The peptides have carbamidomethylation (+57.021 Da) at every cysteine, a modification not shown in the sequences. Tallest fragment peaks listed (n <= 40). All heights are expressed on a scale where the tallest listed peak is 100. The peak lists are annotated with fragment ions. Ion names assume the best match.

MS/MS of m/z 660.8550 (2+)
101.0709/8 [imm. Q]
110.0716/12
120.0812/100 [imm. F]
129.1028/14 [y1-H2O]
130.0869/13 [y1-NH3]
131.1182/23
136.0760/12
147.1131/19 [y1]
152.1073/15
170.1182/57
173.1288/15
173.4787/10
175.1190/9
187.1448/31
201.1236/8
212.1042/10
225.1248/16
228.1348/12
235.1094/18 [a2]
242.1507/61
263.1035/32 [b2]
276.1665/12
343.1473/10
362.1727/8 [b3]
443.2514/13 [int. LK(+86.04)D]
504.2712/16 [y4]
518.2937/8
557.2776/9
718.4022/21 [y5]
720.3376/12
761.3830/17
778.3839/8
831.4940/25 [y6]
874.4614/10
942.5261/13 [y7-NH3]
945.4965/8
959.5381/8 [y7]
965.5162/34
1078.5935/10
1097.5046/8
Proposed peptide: FDVQLK(+86.04)DLEK (90%)
Formula: C60H97N13O20 | Monoisotopic mass: 1319.6973 Da | Precursor mass error: -1.4 ppm | Share of listed intensity explained: 41% | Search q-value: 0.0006 | Precursor neutral mass: 1319.695 Da | Residues whose order the peaks leave open: F1-D2, D7-E9

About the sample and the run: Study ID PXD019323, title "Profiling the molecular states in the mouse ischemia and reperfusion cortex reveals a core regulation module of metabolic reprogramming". Species of origin: Mus musculus. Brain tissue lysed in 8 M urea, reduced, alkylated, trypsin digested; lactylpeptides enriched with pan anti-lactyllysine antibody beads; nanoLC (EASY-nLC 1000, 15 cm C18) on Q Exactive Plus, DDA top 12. The enzyme used for digestion was trypsin. Instrument used: Q Exactive Plus. Fragmentation used: HCD.